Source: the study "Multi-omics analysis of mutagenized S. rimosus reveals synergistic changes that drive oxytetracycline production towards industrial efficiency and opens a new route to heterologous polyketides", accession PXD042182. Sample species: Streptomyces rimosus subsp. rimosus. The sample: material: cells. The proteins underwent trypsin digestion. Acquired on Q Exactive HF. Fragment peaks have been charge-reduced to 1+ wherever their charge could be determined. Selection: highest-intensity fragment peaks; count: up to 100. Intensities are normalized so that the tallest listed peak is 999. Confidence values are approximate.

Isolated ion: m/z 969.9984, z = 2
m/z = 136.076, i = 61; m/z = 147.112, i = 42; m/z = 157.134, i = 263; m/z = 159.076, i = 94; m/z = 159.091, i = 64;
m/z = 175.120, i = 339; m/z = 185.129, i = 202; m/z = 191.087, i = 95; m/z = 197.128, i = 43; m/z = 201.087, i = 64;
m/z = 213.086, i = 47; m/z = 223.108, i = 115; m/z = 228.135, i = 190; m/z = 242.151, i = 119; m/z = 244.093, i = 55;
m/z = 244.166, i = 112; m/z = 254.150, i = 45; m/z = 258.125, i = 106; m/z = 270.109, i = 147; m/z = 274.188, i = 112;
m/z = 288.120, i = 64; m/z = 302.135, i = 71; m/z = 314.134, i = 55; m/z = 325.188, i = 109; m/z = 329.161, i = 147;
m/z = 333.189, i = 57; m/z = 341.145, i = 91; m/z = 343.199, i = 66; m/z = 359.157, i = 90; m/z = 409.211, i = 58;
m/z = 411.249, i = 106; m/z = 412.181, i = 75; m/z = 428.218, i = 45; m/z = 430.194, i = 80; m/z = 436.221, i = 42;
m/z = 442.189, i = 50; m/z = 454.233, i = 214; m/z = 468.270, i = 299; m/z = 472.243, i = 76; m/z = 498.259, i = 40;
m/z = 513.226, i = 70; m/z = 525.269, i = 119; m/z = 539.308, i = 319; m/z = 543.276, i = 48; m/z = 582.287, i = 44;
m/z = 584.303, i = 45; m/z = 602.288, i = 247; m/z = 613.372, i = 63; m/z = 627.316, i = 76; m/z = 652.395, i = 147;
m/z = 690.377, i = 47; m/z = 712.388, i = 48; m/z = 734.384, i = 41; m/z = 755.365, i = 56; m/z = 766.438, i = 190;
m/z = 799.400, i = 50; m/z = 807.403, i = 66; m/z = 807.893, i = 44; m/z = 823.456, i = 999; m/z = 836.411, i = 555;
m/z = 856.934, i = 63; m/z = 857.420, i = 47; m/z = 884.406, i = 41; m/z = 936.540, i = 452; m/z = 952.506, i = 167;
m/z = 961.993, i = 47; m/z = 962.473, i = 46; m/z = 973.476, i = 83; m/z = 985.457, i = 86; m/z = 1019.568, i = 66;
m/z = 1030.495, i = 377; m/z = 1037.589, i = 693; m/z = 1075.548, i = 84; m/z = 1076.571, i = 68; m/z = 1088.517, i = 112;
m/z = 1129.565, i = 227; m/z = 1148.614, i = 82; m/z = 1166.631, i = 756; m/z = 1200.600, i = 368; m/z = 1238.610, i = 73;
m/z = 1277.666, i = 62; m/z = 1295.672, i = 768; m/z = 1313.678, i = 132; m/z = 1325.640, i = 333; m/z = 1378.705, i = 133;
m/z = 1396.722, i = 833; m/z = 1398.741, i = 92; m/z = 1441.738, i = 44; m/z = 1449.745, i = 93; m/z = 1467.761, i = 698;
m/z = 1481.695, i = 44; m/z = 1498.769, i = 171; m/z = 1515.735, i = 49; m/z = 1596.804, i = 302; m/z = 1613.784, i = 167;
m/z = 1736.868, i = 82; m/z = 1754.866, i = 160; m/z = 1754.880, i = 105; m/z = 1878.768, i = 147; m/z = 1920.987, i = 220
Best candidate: AIGTEATEETLGNLAGHVR
Confidence: high, 99%
Modifications: none
Formula: C81H135N25O30
Mass error: +0.8 ppm
Matched intensity: 61%
Cleavages seen: 17 of 18
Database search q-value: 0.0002
Organism: Streptomyces rimosus
Observed mass: 1937.982 Da
Stretches of unproven order: A1-I2
Peaks accounted for:
y1: 175.120
y2: 274.188
y3: 411.249
y4: 468.270
y5: 539.308
y6: 652.395
y7: 766.438
y8: 823.456
y9: 936.540
y10: 1037.589
y11: 1166.631
y12: 1295.672
y13: 1396.722
y14: 1467.761
y14(2+): 734.384
y15: 1596.804
y17: 1754.866
b2: 185.129
b3: 242.151
b4: 343.199
b5: 472.243
b6: 543.276
y11-H2O: 1148.614
y12-H2O: 1277.666
y13-H2O: 1378.705
y14-H2O: 1449.745
y17-H2O: 1736.868
b4-H2O: 325.188
b5-H2O: 454.233
b6-H2O: 525.269
b8-H2O: 755.365
b9-H2O: 884.406
b10-H2O: 985.457
a2: 157.134
internal-GT: 159.076
internal-EA: 201.087
internal-NL: 228.135
internal-GTE-H2O: 270.109
internal-GTE: 288.120
internal-TEA: 302.135
internal-GTEA: 359.157